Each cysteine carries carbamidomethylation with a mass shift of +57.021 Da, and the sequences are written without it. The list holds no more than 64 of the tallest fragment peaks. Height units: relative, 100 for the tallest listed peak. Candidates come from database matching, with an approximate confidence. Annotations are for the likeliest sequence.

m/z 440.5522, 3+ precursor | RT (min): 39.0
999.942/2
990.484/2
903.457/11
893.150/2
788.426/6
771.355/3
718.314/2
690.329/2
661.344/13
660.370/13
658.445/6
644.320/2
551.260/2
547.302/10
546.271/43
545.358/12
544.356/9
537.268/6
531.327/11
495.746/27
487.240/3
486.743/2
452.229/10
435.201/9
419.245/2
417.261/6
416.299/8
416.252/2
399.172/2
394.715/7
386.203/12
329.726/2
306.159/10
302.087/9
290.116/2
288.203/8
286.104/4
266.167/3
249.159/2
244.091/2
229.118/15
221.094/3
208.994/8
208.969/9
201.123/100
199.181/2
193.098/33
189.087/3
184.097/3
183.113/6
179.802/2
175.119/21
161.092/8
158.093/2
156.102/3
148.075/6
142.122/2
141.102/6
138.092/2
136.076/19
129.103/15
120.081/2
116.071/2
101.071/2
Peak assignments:
m/z 175.119: y1
m/z 288.203: y2
m/z 416.299: y3
m/z 531.327: y4
m/z 266.167: y4++
m/z 660.370: y5
m/z 788.426: y6
m/z 394.715: y6++
m/z 903.457: y7
m/z 452.229: y7++
m/z 990.484: y8
m/z 495.746: y8++
m/z 546.271: y9++
m/z 229.118: b2
m/z 158.093: y1-NH3
m/z 386.203: y6-NH3++
m/z 486.743: y8-H2O++
m/z 537.268: y9-H2O++
m/z 201.123: a2
m/z 161.092: int. TS-CO
m/z 189.087: int. TS
m/z 244.091: int. DQ
m/z 101.071: Imm-Q
Possible sequences:
* DLTSDQEDKIR, probability 0.99
PTMs: none
Theoretical neutral mass: 1318.6365 Da
Error: -1.3 ppm
Explained intensity: 57%
Backbone bonds with an ion: 9 of 10
From protein: Small ribosomal subunit protein uS13 (rpsM, A0A3Q8C8L9)
Protein positions: 47-57

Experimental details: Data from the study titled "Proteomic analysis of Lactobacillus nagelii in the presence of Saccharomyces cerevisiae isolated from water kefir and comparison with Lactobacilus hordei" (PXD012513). Recorded for this sample: organism: Liquorilactobacillus hordei; strain: TMW 1.1822; material: whole culture cells; treatment: none (single culture); time: 10 hour; medium: water kefir medium. Peptides were generated by digestion with trypsin. Mass spectrometer: Q Exactive HF. Fragmentation method: HCD.